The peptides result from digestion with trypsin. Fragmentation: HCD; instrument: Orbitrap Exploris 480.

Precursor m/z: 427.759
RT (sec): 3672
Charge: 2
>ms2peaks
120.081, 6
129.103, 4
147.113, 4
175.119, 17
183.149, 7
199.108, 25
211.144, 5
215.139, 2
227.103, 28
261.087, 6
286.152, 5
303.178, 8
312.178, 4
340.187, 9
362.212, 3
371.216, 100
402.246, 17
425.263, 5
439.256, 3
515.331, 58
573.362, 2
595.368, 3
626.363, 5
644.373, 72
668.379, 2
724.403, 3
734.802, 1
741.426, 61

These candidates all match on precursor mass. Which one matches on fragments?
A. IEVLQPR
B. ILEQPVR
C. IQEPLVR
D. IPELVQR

Candidate D, IPELVQR. Per candidate, the matched b and y ions number 3 for A, 3 for B, 3 for C and 9 for D.

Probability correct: 99%
Ion assignments: 175.119 (y1), 303.178 (y2), 402.246 (y3), 515.331 (y4), 644.373 (y5), 741.426 (y6), 371.216 (y6(2+)), 211.144 (b2), 340.187 (b3), 286.152 (y2-17), 626.363 (y5-18), 724.403 (y6-17), 362.212 (y6-18(2+)), 183.149 (a2), 199.108 (PE-28 internal), 227.103 (PE internal), 439.256 (PELV internal)